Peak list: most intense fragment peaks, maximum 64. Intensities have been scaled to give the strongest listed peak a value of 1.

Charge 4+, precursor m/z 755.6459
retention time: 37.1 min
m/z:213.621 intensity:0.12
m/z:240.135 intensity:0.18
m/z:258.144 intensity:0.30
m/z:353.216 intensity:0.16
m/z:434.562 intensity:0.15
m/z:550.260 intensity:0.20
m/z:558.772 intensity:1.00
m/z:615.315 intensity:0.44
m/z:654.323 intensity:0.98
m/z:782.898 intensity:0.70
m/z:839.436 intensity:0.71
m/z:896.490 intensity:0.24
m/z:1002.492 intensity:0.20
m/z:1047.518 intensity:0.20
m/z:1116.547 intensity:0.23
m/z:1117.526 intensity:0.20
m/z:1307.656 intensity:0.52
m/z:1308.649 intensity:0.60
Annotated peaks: 1047.518 = y10, 1307.656 = y12 +PY, 654.323 = y12++, 782.898 = y15++ +GSI, 839.436 = y16++ +I, 1002.492 = b10, 1116.547 = b11 +N, 558.772 = b11++, 615.315 = b12++ +L, 550.260 = b11-NH3++, 896.490 = b18-H2O++, 240.135 = int IGS-H2O, 258.144 = int IGS, 1308.649 = y12 iso1
First choice: M(ox)AEGIKGEGLNLIIGSIPYSDKDIGDAVK
How sure: 0.90
Error: -1.3 ppm
Matched intensity: 91%
Protein's organism: Eubacterium maltosivorans
Observed mass: 3018.554 Da

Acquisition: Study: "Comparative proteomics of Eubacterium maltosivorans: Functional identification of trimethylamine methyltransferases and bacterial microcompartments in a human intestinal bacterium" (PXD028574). The specimen is from Eubacterium maltosivorans. Eubacterium maltosivorans, a human gut bacterium, was grown on different quaternary amines (carnitine, choline, betaine) and a further condition to identify proteins such as trimethylamine methyltransferases and bacterial microcompartment proteins involved in their degradation. Each condition was done in two biological replicates and analysed by shotgun proteomics. The sample: material: cells; medium: basal medium with 2.5 g/L peptone and 2.5 g/L yeast extract; treatment: betaine; dose: 20 mM; time: late exponential phase. Cleaved with trypsin. Spectra were acquired by HCD fragmentation; the instrument was Orbitrap Exploris 480.